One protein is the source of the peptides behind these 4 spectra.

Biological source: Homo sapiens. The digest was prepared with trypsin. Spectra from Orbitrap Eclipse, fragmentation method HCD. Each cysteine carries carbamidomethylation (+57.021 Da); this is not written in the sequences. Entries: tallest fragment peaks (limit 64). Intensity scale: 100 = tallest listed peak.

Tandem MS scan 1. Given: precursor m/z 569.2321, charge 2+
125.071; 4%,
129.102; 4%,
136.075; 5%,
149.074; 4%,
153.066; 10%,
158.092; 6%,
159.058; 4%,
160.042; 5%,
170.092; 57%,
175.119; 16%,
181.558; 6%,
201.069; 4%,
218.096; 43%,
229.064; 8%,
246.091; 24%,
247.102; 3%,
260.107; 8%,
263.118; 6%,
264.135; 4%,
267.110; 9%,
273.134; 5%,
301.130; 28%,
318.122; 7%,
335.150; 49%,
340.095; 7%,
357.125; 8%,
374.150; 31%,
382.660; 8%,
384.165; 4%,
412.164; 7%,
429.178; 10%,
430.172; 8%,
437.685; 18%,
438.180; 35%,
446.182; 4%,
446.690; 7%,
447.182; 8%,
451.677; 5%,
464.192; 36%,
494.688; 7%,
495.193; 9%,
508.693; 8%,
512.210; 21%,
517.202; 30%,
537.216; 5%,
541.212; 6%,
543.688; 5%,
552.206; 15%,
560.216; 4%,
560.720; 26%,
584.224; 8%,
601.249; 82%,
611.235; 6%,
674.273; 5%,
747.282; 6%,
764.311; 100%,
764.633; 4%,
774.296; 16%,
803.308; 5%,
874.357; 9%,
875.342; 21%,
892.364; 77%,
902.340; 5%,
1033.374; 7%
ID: NMQYHECR
Confidence: almost certain
Assigned peaks:
125.071; 4% (?),
129.102; 4% (?),
136.075; 5% (Y immonium),
149.074; 4% (?),
153.066; 10% (?),
158.092; 6% (y1-NH3),
159.058; 4% (?),
160.042; 5% (?),
170.092; 57% (?),
175.119; 16% (y1),
181.558; 6% (?),
201.069; 4% (?),
218.096; 43% (a2),
229.064; 8% (b2-NH3),
246.091; 24% (b2),
247.102; 3% (?),
260.107; 8% (internal-MQ),
263.118; 6% (?),
264.135; 4% (?),
267.110; 9% (internal-HE),
273.134; 5% (?),
301.130; 28% (y4(2+)),
318.122; 7% (y2-NH3),
335.150; 49% (y2),
340.095; 7% (?),
357.125; 8% (b3-NH3),
374.150; 31% (b3),
382.660; 8% (y5(2+)),
384.165; 4% (?),
412.164; 7% (internal-YHE-H2O),
429.178; 10% (?),
430.172; 8% (internal-YHE),
437.685; 18% (y6-H2O(2+)),
438.180; 35% (y6-NH3(2+)),
446.182; 4% (y3-H2O),
446.690; 7% (y6(2+)),
447.182; 8% (?),
451.677; 5% (?),
464.192; 36% (y3),
494.688; 7% (?),
495.193; 9% (?),
508.693; 8% (?),
512.210; 21% (y7(2+)),
517.202; 30% (?),
537.216; 5% (b4),
541.212; 6% (?),
543.688; 5% (?),
552.206; 15% (?),
560.216; 4% (?),
560.720; 26% (parent-NH3(2+)),
584.224; 8% (y4-NH3),
601.249; 82% (y4),
611.235; 6% (?),
674.273; 5% (b5),
747.282; 6% (y5-NH3),
764.311; 100% (y5),
764.633; 4% (?),
774.296; 16% (?),
803.308; 5% (b6),
874.357; 9% (y6-H2O),
875.342; 21% (y6-NH3),
892.364; 77% (y6),
902.340; 5% (?),
1033.374; 7% (?)

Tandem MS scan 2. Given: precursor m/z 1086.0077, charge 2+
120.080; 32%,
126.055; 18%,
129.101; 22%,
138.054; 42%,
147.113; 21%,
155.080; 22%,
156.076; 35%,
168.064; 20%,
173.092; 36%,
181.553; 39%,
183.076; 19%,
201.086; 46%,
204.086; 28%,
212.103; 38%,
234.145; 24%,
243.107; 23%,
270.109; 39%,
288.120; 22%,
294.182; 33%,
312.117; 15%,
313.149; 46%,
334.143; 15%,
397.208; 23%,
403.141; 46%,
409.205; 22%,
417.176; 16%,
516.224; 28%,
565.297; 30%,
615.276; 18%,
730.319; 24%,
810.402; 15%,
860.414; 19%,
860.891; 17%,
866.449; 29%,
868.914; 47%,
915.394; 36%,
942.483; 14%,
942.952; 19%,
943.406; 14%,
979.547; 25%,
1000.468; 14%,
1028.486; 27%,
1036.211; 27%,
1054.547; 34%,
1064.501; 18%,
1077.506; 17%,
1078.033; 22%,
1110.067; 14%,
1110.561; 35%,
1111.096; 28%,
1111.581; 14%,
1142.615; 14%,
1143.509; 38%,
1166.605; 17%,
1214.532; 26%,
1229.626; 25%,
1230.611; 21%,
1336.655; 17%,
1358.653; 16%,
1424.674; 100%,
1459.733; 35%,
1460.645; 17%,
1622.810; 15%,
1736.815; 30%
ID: AESFPNTPLADLGQDVICSH
Confidence: almost certain
Assigned peaks:
120.080; 32% (F immonium),
126.055; 18% (?),
129.101; 22% (?),
138.054; 42% (?),
147.113; 21% (?),
155.080; 22% (?),
156.076; 35% (y1),
168.064; 20% (?),
173.092; 36% (a2),
181.553; 39% (?),
183.076; 19% (b2-H2O),
201.086; 46% (b2),
204.086; 28% (?),
212.103; 38% (internal-PN),
234.145; 24% (?),
243.107; 23% (y2),
270.109; 39% (b3-H2O),
288.120; 22% (b3),
294.182; 33% (?),
312.117; 15% (?),
313.149; 46% (internal-PNT),
334.143; 15% (?),
397.208; 23% (internal-PLAD),
403.141; 46% (y3),
409.205; 22% (?),
417.176; 16% (b4-H2O),
516.224; 28% (y4),
565.297; 30% (?),
615.276; 18% (?),
730.319; 24% (y6),
810.402; 15% (?),
860.414; 19% (y16-NH3(2+)),
860.891; 17% (?),
866.449; 29% (?),
868.914; 47% (y16(2+)),
915.394; 36% (y8),
942.483; 14% (?),
942.952; 19% (?),
943.406; 14% (?),
979.547; 25% (?),
1000.468; 14% (?),
1028.486; 27% (b10),
1036.211; 27% (?),
1054.547; 34% (?),
1064.501; 18% (?),
1077.506; 17% (parent-NH3(2+)),
1078.033; 22% (?),
1110.067; 14% (?),
1110.561; 35% (?),
1111.096; 28% (?),
1111.581; 14% (?),
1142.615; 14% (?),
1143.509; 38% (y10),
1166.605; 17% (?),
1214.532; 26% (y11),
1229.626; 25% (?),
1230.611; 21% (?),
1336.655; 17% (?),
1358.653; 16% (?),
1424.674; 100% (y13),
1459.733; 35% (?),
1460.645; 17% (?),
1622.810; 15% (?),
1736.815; 30% (y16)

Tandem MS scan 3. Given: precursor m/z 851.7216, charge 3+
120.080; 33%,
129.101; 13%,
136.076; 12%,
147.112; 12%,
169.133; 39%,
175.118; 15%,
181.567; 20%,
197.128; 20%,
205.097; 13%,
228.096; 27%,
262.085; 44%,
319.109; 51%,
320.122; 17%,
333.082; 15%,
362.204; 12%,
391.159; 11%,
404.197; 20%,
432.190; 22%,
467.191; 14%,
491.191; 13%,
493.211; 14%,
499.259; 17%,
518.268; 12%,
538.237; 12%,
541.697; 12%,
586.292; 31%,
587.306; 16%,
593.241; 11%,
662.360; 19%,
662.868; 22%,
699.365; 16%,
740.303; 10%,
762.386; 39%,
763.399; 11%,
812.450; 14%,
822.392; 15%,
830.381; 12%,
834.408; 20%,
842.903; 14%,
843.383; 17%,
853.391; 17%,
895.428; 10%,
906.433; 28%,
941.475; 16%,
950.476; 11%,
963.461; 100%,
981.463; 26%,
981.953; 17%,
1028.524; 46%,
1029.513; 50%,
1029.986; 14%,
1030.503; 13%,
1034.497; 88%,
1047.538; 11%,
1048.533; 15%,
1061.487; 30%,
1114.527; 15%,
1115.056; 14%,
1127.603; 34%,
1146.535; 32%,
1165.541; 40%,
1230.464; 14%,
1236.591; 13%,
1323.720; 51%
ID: TCGLCGDFN(deam)GM(ox)PVVSELLSHNTK
Confidence: highly likely
Assigned peaks:
120.080; 33% (F immonium),
129.101; 13% (y1-H2O),
136.076; 12% (?),
147.112; 12% (y1),
169.133; 39% (?),
175.118; 15% (?),
181.567; 20% (?),
197.128; 20% (?),
205.097; 13% (?),
228.096; 27% (?),
262.085; 44% (b2),
319.109; 51% (b3),
320.122; 17% (internal-GDF),
333.082; 15% (?),
362.204; 12% (y3),
391.159; 11% (?),
404.197; 20% (a4),
432.190; 22% (b4),
467.191; 14% (?),
491.191; 13% (?),
493.211; 14% (?),
499.259; 17% (y4),
518.268; 12% (?),
538.237; 12% (?),
541.697; 12% (?),
586.292; 31% (y5),
587.306; 16% (?),
593.241; 11% (?),
662.360; 19% (y12(2+)),
662.868; 22% (?),
699.365; 16% (y6),
740.303; 10% (?),
762.386; 39% (?),
763.399; 11% (?),
812.450; 14% (y7),
822.392; 15% (?),
830.381; 12% (parent-CH4SO(3+)),
834.408; 20% (?),
842.903; 14% (?),
843.383; 17% (?),
853.391; 17% (?),
895.428; 10% (y16(2+)),
906.433; 28% (?),
941.475; 16% (?),
950.476; 11% (?),
963.461; 100% (?),
981.463; 26% (y18(2+)),
981.953; 17% (?),
1028.524; 46% (y9),
1029.513; 50% (?),
1029.986; 14% (?),
1030.503; 13% (?),
1034.497; 88% (?),
1047.538; 11% (?),
1048.533; 15% (?),
1061.487; 30% (y19(2+)),
1114.527; 15% (y21-CH4SO(2+)),
1115.056; 14% (?),
1127.603; 34% (y10),
1146.535; 32% (y21(2+)),
1165.541; 40% (?),
1230.464; 14% (?),
1236.591; 13% (?),
1323.720; 51% (y12)

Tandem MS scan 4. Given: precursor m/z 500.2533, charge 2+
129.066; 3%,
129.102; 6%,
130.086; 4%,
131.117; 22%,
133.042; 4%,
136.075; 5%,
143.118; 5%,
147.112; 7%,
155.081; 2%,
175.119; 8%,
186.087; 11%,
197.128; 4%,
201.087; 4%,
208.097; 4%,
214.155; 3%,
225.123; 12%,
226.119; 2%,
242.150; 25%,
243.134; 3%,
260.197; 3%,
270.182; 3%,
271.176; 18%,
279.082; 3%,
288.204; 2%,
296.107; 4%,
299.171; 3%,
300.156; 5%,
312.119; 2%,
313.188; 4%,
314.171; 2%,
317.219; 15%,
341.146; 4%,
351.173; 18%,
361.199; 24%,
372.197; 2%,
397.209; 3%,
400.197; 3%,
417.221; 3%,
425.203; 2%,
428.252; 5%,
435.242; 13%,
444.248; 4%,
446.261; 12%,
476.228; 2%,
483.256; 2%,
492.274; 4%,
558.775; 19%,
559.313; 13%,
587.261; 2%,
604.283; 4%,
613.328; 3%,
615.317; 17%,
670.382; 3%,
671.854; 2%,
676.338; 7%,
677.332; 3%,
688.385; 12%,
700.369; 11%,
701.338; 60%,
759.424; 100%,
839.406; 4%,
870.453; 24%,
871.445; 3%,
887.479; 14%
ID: AGGLPQDWR
Confidence: almost certain
Assigned peaks:
129.066; 3% (b2),
129.102; 6% (?),
130.086; 4% (?),
131.117; 22% (?),
133.042; 4% (?),
136.075; 5% (?),
143.118; 5% (?),
147.112; 7% (?),
155.081; 2% (?),
175.119; 8% (y1),
186.087; 11% (b3),
197.128; 4% (?),
201.087; 4% (?),
208.097; 4% (?),
214.155; 3% (?),
225.123; 12% (?),
226.119; 2% (?),
242.150; 25% (?),
243.134; 3% (?),
260.197; 3% (?),
270.182; 3% (?),
271.176; 18% (a4),
279.082; 3% (?),
288.204; 2% (?),
296.107; 4% (?),
299.171; 3% (b4),
300.156; 5% (?),
312.119; 2% (?),
313.188; 4% (?),
314.171; 2% (?),
317.219; 15% (?),
341.146; 4% (internal-PQD),
351.173; 18% (y5(2+)),
361.199; 24% (y2),
372.197; 2% (?),
397.209; 3% (?),
400.197; 3% (?),
417.221; 3% (?),
425.203; 2% (?),
428.252; 5% (?),
435.242; 13% (?),
444.248; 4% (?),
446.261; 12% (?),
476.228; 2% (y3),
483.256; 2% (?),
492.274; 4% (?),
558.775; 19% (?),
559.313; 13% (?),
587.261; 2% (y4-NH3),
604.283; 4% (y4),
613.328; 3% (?),
615.317; 17% (?),
670.382; 3% (?),
671.854; 2% (?),
676.338; 7% (?),
677.332; 3% (?),
688.385; 12% (?),
700.369; 11% (?),
701.338; 60% (y5),
759.424; 100% (?),
839.406; 4% (?),
870.453; 24% (?),
871.445; 3% (y7),
887.479; 14% (?)

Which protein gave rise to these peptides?
Mucin-5AC (MUC5AC, P98088).